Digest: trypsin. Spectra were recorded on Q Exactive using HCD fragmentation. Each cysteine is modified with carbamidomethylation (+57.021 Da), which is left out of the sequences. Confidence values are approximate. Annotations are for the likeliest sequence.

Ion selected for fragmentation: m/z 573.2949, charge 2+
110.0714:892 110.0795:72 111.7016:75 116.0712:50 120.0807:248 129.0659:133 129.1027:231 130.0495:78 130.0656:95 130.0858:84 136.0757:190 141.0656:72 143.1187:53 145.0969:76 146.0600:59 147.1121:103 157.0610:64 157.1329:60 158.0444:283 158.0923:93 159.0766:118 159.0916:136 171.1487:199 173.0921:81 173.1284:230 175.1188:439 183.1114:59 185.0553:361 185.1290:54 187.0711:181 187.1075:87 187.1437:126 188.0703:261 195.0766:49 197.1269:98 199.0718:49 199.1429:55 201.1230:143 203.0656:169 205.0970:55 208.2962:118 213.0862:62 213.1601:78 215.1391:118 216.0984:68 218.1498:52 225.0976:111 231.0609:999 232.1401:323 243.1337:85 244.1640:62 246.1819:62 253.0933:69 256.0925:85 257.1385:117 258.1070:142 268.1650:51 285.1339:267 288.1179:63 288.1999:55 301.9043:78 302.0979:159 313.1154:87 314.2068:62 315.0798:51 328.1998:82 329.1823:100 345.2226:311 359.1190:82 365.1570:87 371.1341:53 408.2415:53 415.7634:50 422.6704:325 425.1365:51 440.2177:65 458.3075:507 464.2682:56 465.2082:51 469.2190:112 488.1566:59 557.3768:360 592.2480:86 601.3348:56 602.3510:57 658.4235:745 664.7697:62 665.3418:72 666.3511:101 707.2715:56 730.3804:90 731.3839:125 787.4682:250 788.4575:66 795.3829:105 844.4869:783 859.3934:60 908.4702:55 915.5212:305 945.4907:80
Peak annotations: y(1) +R (175.1188), y(2) +G (232.1401), y(3) +L (345.2226), y(4) +L (458.3075), y(5) +V (557.3768), y(6) +T (658.4235), y(7) +E (787.4682), y(8) +G (844.4869), y(9) +A (915.5212), b(2) +N(deam)D (231.0609), b(3) +A (302.0979), b(4) +G (359.1190), b(5) +E (488.1566), y(1)-NH3 (158.0923), y(3)-NH3 (328.1998), a(2) (203.0656), int(AGE) (258.1070), int(GET) (288.1179), int(TVL) (314.2068)
Suggested sequence: N(deam)DAGETVLLGR [firm]
Modified residues: deamidation on N1 | Molecular formula: C47H80N14O19 | Calculated mass: 1144.5724 Da | Mass error: +2.5 ppm | Explained intensity: 40% | Bonds covered: 9 of 10 | Observed mass: 1144.575 Da